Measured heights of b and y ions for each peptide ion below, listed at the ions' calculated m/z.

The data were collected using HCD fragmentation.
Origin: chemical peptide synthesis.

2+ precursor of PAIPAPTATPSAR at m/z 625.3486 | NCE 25
169.10 81 b2
175.12 1 y1
282.18 74 b3
379.23 3 b4
400.72 25 y8^2
430.24 3 y4
436.24 2 y9^2
450.27 8 b5
484.76 47 y10^2
531.29 2 y5
541.30 21 y11^2
547.32 1 b6
602.33 2 y6
703.37 2 y7
800.43 24 y8
820.46 1 b9
871.46 5 y9
968.52 100 y10
1081.60 2 y11
1152.64 1 y12

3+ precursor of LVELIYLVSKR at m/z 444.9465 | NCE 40
175.12 54 y1
213.16 28 b2
245.16 7 y4^2
303.21 9 y2
342.20 15 b3
383.23 12 y6^2
390.25 39 y3
455.29 5 b4
489.31 52 y4
602.40 50 y5
765.46 100 y6
878.55 39 y7
991.63 10 y8

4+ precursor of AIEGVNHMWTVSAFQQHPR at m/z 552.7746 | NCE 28
175.12 6 y1
185.13 50 b2
272.17 43 y2
314.17 7 b3
324.17 3 y8^3
333.18 2 y5^2
406.71 20 y6^2
409.23 18 y3
442.23 9 y7^2
485.75 26 y8^2
535.28 17 y9^2
537.29 30 y4
542.26 3 y13^3
580.28 12 y14^3
585.80 10 y10^2
613.30 6 y15^3
632.31 60 y16^3
665.35 34 y5
675.32 100 y17^3
678.84 11 y11^2
713.02 2 y18^3
744.36 12 y12^2
812.42 29 y6
812.89 8 y13^2
869.92 5 y14^2
883.45 16 y7
970.49 33 y8
1069.55 5 y9

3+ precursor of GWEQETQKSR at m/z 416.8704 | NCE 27
175.12 6 y1
244.11 45 b2
259.66 1 y4^2
262.15 14 y2
310.18 8 y5^2
374.70 7 y6^2
390.25 12 y3
438.73 18 y7^2
503.25 100 y8^2
518.30 10 y4
619.35 19 y5
748.39 25 y6
876.45 1 y7

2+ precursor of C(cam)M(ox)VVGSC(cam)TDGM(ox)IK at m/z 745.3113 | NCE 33
147.11 9 y1
260.20 5 y2
308.07 100 b2
407.14 77 b3
407.23 2 y3
464.25 21 y4
506.21 12 b4
579.28 6 y5
680.33 7 y6
840.36 10 y7
927.39 12 y8
984.41 80 y9
1083.48 39 y10
1182.55 24 y11

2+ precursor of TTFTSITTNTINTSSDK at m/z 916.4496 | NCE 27
147.11 16 y1
203.10 31 b2
262.14 6 y2
349.17 14 y3
350.17 22 b3
433.22 16 y8^2
436.20 18 y4
451.22 22 b4
537.25 22 y5
538.25 18 b5
651.29 43 y6
752.38 4 b7
764.38 16 y7
815.40 5 y15^2
865.43 22 y8
979.47 29 y9
1080.52 40 y10
1181.56 100 y11
1294.65 16 y12
1295.65 49 b12
1381.68 18 y13
1482.73 11 y14
1483.73 35 b14